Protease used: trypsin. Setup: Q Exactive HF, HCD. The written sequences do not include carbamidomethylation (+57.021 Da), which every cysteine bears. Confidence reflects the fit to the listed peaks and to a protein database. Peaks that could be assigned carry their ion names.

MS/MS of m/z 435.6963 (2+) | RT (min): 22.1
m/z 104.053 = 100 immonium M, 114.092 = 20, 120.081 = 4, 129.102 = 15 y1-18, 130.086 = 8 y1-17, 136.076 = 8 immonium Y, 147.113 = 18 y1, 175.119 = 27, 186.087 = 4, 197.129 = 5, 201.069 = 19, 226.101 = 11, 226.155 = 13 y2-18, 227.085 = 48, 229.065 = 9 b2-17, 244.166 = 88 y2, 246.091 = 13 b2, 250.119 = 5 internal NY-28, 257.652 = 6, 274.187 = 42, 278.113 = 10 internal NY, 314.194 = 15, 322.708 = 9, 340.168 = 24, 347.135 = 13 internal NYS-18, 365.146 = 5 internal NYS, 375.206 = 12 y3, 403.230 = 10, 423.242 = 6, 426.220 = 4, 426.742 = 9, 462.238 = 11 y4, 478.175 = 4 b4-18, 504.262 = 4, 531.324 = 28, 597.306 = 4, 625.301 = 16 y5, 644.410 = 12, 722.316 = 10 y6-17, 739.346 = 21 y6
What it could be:
#1 MNYSMPK (confidence 99%)
PTMs: none | Elemental formula: C37H59N9O11S2 | Mass error: +0.6 ppm | Matched intensity: 55% | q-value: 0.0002